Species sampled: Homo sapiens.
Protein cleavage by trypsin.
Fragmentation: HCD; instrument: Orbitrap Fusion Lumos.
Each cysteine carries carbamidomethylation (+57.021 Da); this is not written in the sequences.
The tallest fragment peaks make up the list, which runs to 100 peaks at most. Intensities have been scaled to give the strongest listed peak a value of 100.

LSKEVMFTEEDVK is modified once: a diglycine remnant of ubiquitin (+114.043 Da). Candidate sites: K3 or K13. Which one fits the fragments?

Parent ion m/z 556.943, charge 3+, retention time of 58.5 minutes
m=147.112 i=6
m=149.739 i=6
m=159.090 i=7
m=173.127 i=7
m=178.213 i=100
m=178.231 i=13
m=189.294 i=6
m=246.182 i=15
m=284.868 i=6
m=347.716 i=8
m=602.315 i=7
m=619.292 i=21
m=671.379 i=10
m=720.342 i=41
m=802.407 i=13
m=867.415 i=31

So it is K3: LSK(+114.04)EVMFTEEDVK. The assignment to K3 agrees with y5 at 619.292, y6 at 720.342 and y7 at 867.415, while the assignment to K13 does not.

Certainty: firm
Fragment assignments: 147.11 y1, 246.18 y2, 619.29 y5, 720.34 y6, 867.42 y7, 671.38 b5, 802.41 b6, 173.13 a2